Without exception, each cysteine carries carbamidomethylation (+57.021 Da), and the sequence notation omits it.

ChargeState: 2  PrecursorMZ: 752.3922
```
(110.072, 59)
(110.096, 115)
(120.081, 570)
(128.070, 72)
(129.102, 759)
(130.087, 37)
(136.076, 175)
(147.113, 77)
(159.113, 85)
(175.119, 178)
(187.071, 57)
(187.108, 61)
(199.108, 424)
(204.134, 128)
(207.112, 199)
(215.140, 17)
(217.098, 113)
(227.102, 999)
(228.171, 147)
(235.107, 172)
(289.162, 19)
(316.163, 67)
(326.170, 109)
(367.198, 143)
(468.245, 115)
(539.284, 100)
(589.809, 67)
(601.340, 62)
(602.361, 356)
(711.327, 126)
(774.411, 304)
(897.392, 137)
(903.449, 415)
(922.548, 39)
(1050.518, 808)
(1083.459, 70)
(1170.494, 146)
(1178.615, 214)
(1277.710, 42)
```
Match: [Delta:H(2)C(2)]-AEVKFEGDTLVNR
Reliability: high
Theoretical neutral mass: 1502.7729 Da
Mass error: -2.0 ppm
Intensity explained: 61%
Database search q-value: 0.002
Source protein: Green fluorescent protein (GFP, P42212)
Precursor neutral mass: 1502.770 Da
Peak assignments: 175.119 is y1+ | 289.162 is y2+ | 602.361 is y5+ | 774.411 is y7+ | 903.449 is y8+ | 1050.518 is y9+ | 1178.615 is y10+ | 589.809 is y10++ | 227.102 is b2+ | 326.170 is b3+ | 601.340 is b5+ | 199.108 is a2+ | 187.071 is int EG | 215.140 is int TL | 228.171 is int VK | 120.081 is imm(F)

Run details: The sample was obtained from Arabidopsis thaliana. Experimental condition: strain: Col-0; material: roots; treatment: naphthyl acetic acid; dose: 5 µM; time: 3 days after treatment (17 days growth); medium: 0.3x Murashige and Skoog, 1% sucrose, liquid; extract: anti-GFP co-immunoprecipitation of crosslinked microsomes. The protease here was trypsin. MS instrument: Q Exactive.